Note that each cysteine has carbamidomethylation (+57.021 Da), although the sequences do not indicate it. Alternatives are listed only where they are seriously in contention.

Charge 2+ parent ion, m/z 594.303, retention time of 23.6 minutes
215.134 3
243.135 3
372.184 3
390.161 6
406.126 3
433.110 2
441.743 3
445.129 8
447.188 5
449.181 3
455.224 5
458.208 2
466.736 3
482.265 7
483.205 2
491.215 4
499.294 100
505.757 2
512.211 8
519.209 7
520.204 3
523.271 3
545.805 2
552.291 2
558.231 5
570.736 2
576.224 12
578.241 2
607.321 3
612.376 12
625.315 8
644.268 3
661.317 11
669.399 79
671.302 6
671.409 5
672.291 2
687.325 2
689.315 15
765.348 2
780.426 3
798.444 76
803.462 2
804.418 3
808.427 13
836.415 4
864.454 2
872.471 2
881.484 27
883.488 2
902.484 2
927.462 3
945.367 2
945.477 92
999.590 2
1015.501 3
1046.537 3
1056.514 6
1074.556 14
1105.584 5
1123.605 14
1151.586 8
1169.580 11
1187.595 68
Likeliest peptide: LEM[Oxidation]EGLPNLR [0.99]
Modified residues: oxidation on M3 | Chemical formula: C50H86N14O17S | Bond coverage: 5 of 9 | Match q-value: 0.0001 | Taxon: Periconia digitata | Observed mass: 1186.591 Da | Residues the ladder does not order: L1-E2, P7-R10
Fragment matches:
215.13	a2
243.14	b2
390.16	b3
406.13	internal-EM[Oxidation]E
447.19	internal-M[Oxidation]EGL
482.27	y4-17
491.22	a4
499.29	y4
519.21	b4
576.22	b5
612.38	y5
625.32	b6-64
661.32	a6
669.40	y6
671.30	b6-18
689.32	b6
780.43	y7-18
798.44	y7
836.42	b8-64
881.48	y8-64
927.46	y8-18
945.48	y8
1056.51	y9-18
1187.60	p

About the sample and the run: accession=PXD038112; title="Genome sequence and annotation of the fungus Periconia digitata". The sample comes from Periconia digitata. Sample conditions: strain: Y3 (CNCM I-4278); material: mycelium. Protein digestion was performed with trypsin. Acquired on timsTOF Pro.